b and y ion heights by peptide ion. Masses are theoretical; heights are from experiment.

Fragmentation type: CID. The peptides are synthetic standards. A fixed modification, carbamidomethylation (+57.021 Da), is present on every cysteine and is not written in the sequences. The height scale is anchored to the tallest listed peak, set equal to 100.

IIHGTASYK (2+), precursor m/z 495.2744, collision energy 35
227.175 2 b_2+
364.234 12 b_3+
382.190 100 y_7++
421.256 1 b_4+
438.732 10 y_8++
569.293 2 y_5+
626.314 22 y_6+
763.373 24 y_7+

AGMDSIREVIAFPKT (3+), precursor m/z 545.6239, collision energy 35
246.644 3 y_4++
248.160 3 y_2+
260.106 2 b_3+
282.163 1 y_5++
338.705 17 y_6++
345.213 21 y_3+
366.179 4 b_7++
375.133 7 b_4+
388.239 2 y_7++
430.700 11 b_8++
452.761 1 y_8++
462.165 4 b_5+
480.234 73 b_9++
492.282 51 y_4+
530.811 9 y_9++
536.776 29 b_10++
563.319 100 y_5+
572.295 64 b_11++
575.249 2 b_6+
587.353 11 y_10++
630.869 32 y_11++
645.829 21 b_12++
676.403 89 y_6+
688.383 69 y_12++
694.356 4 b_13++
731.350 3 b_7+
753.903 47 y_13++
758.403 21 b_14++
775.471 4 y_7+
782.414 33 y_14++
860.393 13 b_8+
904.514 3 y_8+
959.461 27 b_9+
1072.546 3 b_10+
1143.583 2 b_11+
1290.651 3 b_12+

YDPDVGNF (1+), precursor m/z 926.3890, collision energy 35
436.219 4 y_4+
491.177 1 b_4+
590.246 43 b_5+
647.267 13 b_6+
648.299 100 y_6+
761.310 29 b_7+
763.326 2 y_7+

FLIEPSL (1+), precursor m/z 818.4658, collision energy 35
261.160 14 b_2+
316.187 100 y_3+
374.244 15 b_3+
445.229 21 y_4+
503.286 98 b_4+
558.313 9 y_5+
600.339 8 b_5+
671.397 2 y_6+
687.371 22 b_6+

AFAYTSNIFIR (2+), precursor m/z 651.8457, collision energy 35
219.113 20 b_2+
288.203 14 y_2+
290.150 27 b_3+
375.219 4 y_6++
425.743 18 y_7++
435.271 70 y_3+
453.213 14 b_4+
507.274 9 y_8++
542.793 36 y_9++
548.355 29 y_4+
554.261 21 b_5+
616.327 39 y_10++
641.293 16 b_6+
662.398 20 y_5+
749.430 62 y_6+
755.336 5 b_7+
850.478 100 y_7+
868.420 32 b_8+
1013.541 55 y_8+
1015.488 20 b_9+
1084.579 66 y_9+
1128.572 29 b_10+

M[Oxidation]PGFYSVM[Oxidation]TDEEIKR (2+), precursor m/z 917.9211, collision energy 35
416.298 10 y_3+
449.185 15 b_4+
545.341 15 y_4+
568.784 10 y_9++
612.249 10 b_5+
674.383 60 y_5+
693.832 15 y_11++
699.281 5 b_6+
767.366 20 y_12++
789.410 25 y_6+
795.877 100 y_13++
798.349 10 b_7+
830.865 10 b_14++
844.403 25 y_14++
890.458 40 y_7+
1037.493 30 y_8+
1136.562 20 y_9+
1161.459 15 b_10+
1223.594 55 y_10+
1386.657 40 y_11+
1533.725 5 y_12+
1590.747 5 y_13+
1660.723 10 b_14+

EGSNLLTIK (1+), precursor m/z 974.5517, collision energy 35
361.245 93 y_3+
388.146 7 b_4+
474.329 74 y_4+
501.230 37 b_5+
587.413 33 y_5+
614.314 70 b_6+
701.456 30 y_6+
715.362 59 b_7+
788.488 26 y_7+
828.446 78 b_8+
845.509 100 y_8+

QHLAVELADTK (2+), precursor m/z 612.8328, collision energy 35
248.160 60 y_2+
434.225 20 y_4+
547.309 20 y_5+
676.351 80 y_6+
775.420 40 y_7+
846.457 60 y_8+
959.541 100 y_9+
977.505 20 b_9+

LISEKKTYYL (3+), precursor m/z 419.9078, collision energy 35
132.102 3 y_1+
227.175 13 b_2+
295.165 1 y_2+
408.237 8 y_6++
482.279 1 b_8++
516.274 100 y_8++
563.811 17 b_9++
572.816 24 y_9++

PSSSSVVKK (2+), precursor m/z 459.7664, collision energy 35
147.113 19 y_1+
185.092 30 b_2+
272.124 5 b_3+
275.208 19 y_2+
280.692 1 y_5++
324.208 3 y_6++
359.156 43 b_4+
367.724 7 y_7++
374.276 14 y_3+
386.714 6 b_8++
411.240 23 y_8++
446.188 9 b_5+
473.345 9 y_4+
545.257 15 b_6+
560.377 19 y_5+
644.325 22 b_7+
647.409 24 y_6+
734.441 100 y_7+
772.420 28 b_8+
821.473 70 y_8+